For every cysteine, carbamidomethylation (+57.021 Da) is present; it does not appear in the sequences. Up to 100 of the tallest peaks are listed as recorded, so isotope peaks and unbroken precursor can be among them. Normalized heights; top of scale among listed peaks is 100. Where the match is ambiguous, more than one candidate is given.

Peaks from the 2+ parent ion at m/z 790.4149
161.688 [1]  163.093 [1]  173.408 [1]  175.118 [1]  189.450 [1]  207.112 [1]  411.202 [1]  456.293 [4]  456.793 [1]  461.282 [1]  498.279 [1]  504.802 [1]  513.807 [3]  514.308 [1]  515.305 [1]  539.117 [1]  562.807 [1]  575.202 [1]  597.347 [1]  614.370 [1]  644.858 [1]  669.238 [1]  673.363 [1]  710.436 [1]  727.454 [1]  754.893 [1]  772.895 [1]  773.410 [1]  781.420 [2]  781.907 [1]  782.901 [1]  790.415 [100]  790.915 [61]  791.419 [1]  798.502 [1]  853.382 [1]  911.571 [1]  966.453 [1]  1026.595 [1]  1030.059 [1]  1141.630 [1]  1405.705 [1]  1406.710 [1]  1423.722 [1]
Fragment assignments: 175.118 (y1), 207.112 (a2), 456.293 (y8^2), 456.793 (y8^2+i), 498.279 (y4-17), 504.802 (y9-18^2), 513.807 (y9^2), 514.308 (y9^2+i), 515.305 (y4), 562.807 (y10-17^2), 597.347 (y5-17), 614.370 (y5), 644.858 (y11^2), 669.238 (b6), 673.363 (y12^2), 710.436 (y6-17), 727.454 (y6), 754.893 (y13^2), 781.420 (precursor-18^2), 781.907 (precursor-17^2), 790.415 (precursor^2), 790.915 (precursor^2+i), 791.419 (precursor^2+2i), 798.502 (y7), 853.382 (b8), 911.571 (y8), 966.453 (b9), 1026.595 (y9), 1141.630 (y10), 1405.705 (b13), 1406.710 (b13+i)
Top candidate: AYGFDDIAIVPSRR
Certainty: secure, 99%
Modifications: none
Formula: C71H110N20O21
Monoisotopic mass: 1578.8154 Da
Error: -0.1 ppm
Explained intensity: 98%
Bond coverage: 11 of 13
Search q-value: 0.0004
Protein match: Putative oxidoreductase (FEAC_05060, A0A0D8FWX2)
Measured neutral mass: 1578.815 Da
Order not shown by the fragments: P11-R13

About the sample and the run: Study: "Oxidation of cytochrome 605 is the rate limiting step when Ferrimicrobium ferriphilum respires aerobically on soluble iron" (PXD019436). Species of origin: Ferrimicrobium acidiphilum DSM 19497. Recorded for this sample: strain: DSM 19497; material: cells. enzyme=trypsin. Run on Orbitrap Fusion, fragmented with HCD.